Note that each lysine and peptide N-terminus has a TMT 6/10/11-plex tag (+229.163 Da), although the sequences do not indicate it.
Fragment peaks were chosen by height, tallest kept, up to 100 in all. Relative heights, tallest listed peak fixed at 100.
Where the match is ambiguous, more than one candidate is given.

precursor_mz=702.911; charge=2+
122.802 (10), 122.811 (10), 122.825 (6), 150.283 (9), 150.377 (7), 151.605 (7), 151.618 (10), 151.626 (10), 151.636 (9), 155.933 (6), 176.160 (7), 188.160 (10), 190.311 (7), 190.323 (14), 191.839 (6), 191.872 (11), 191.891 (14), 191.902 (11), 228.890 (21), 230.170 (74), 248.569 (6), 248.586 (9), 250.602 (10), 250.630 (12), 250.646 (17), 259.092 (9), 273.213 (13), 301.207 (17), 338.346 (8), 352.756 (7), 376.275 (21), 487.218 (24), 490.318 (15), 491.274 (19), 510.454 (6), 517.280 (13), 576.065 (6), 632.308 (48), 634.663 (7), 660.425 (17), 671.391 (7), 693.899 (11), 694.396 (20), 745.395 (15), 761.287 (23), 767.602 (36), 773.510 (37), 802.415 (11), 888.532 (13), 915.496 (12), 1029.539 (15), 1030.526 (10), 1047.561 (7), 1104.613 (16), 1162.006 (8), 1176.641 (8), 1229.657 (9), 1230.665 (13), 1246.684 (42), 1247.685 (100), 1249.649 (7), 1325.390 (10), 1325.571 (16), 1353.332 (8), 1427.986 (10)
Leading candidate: ASEDLGLNK
Posterior probability: 0.99
Modified residues: only the fixed ones; Elemental formula: C55[13C]8H107N13[15N]2O20; Calculated mass: 1403.8026 Da; Explained intensity: 37%; From protein: Serine/threonine transporter SstT (sstT, A0AAC9Q440); Protein's organism: Lacticaseibacillus rhamnosus
Ions assigned:
ion	m/z
y1	376.275
y2	490.318
y4	660.425
y5	773.510
y6	888.532
y8	1104.613
b1	301.207
b3	517.280
b4	632.308
b5	745.395
b6	802.415
b7	915.496
b8	1029.539
a1	273.213
parent-H2O(2+)	693.899
parent-NH3(2+)	694.396
whole tag	230.170

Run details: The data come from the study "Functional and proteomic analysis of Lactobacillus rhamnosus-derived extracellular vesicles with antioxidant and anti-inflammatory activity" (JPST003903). Taxon: Lacticaseibacillus rhamnosus. The sample: strain: BS-Pro-8 (KCTC 15876BP); material: bacterial vesicles (extracellular vesicles and cell-derived vesicles, pooled); method: TMT 6-plex, nano-LC C18, Orbitrap Exploris 480; tmt channels: extracellular vesicles and cell-derived vesicles. Cleavage enzyme: trypsin. Tandem mass spectra were obtained by HCD.